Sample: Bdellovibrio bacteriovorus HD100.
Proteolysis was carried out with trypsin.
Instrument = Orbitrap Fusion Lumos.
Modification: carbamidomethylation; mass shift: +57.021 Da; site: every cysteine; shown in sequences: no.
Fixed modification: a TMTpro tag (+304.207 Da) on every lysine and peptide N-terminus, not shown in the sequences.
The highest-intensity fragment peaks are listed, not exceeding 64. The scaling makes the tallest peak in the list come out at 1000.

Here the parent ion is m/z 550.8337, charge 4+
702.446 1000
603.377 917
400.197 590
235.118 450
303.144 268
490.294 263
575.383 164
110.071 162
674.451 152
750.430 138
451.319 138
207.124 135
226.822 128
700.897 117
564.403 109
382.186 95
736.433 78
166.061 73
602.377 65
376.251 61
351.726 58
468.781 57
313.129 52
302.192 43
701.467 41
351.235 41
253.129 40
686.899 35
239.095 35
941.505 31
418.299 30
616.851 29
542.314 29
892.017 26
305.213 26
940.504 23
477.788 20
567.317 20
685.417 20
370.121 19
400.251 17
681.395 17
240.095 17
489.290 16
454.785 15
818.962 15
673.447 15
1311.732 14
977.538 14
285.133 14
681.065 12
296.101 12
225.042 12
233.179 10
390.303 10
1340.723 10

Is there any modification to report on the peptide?
Modifications to report: none.

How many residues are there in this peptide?
14 residues in total.

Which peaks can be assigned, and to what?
{"H immonium": 110.071, "tag ion": 305.213, "y3 2+": 351.235, "a1": 390.303, "b1": 418.299, "y1": 451.319, "y2": 564.403, "b7 2+": 567.317, "b8 2+": 616.851, "b10 2+": 700.897, "y3": 701.467, "b11 2+": 750.430, "b12 2+": 818.962, "y13 2+": 892.017, "b9-H2O": 1311.732}

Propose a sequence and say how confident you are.
IMLAEDRVPAVHLK
Confidence: very high
Also possible: none close

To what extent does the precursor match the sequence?
-0.1 ppm, based on a calculated m/z of 550.8337.

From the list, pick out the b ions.
b1, b7, b8, b10, b11 and b12.

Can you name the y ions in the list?
y1, y2, y3 and y13.

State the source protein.
Prolyl oligopeptidase family protein (Bd3466, Q6MHS4), residues 75 to 88.